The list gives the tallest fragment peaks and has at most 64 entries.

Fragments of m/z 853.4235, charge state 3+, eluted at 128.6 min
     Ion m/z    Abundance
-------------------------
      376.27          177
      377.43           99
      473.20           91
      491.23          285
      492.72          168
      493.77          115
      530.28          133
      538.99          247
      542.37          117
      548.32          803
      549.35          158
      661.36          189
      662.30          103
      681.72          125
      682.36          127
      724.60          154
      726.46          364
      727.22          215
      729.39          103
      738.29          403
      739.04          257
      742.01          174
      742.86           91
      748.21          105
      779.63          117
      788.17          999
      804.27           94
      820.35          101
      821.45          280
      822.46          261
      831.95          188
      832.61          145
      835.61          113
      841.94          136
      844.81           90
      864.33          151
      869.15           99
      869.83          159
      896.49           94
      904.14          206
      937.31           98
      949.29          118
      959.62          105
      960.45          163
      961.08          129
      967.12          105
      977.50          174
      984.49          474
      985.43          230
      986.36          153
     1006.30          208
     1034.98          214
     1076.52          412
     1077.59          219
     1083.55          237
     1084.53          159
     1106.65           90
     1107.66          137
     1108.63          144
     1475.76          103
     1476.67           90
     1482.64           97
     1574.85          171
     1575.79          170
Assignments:
376.27 y1
491.23 y2
492.72 y6^2
530.28 y3-H2O
542.37 y7^2
548.32 y3
549.35 y3 isotope
661.36 y4
662.30 y4 isotope
681.72 b11^2
729.39 b12-H2O^2
738.29 b12^2
742.01 y11^2
788.17 b13^2
821.45 y5
864.33 b6
960.45 b7-NH3
977.50 b7
984.49 y6
985.43 y6 isotope
1006.30 b16^2
1034.98 b17^2
1076.52 b8
1077.59 b8 isotope
1083.55 y7
1084.53 y7 isotope
1475.76 b12
1476.67 b12 isotope
1482.64 y11
1574.85 b13
1575.79 b13 isotope
Sequence: (tmt)-EADGN(deam)M(ox)LVGNDIVYC(cam)LGDK(tmt)
Confidence: good, 90%
Competing matches: nothing close
Calculated monoisotopic mass: 2557.2446 Da
Cleavages seen: 11 of 18
Organism: Paratrimastix pyriformis
Precursor neutral mass: 2557.249 Da

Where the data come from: In terms of species, the sample is from Paratrimastix pyriformis. Sample details: material: cells; tmt channels: differential centrifugation subcellular fractions (LOPIT). Cleavage enzyme: trypsin. Measured on Orbitrap Fusion (CID). The fragment scans are low resolution (about ±0.5 m/z).